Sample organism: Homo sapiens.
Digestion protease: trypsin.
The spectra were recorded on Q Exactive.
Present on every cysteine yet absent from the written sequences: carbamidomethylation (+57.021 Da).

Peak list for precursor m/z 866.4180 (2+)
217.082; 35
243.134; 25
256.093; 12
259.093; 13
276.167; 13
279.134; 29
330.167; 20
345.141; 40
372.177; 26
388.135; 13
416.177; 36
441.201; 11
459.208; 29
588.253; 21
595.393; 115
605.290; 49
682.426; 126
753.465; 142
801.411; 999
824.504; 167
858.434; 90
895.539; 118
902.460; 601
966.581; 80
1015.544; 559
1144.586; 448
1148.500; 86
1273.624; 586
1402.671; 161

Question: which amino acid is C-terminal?
Arginine, symbol R.

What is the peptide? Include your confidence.
SELEEQ(+0.98)LTPVAEETR
Match confidence: almost certain
Alternatives: none

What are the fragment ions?
276.167 (y2); 605.290 (y5); 801.411 (y7); 902.460 (y8); 1015.544 (y9); 1144.586 (y10); 1273.624 (y11); 1402.671 (y12); 217.082 (b2); 330.167 (b3); 459.208 (b4); 588.253 (b5); 441.201 (b4-H2O); 243.134 (EL internal); 259.093 (EE internal); 372.177 (ELE internal); 388.135 (EEQ(+0.98) internal)

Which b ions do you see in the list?
b2, b3, b4 and b5.

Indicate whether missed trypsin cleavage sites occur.
There are none.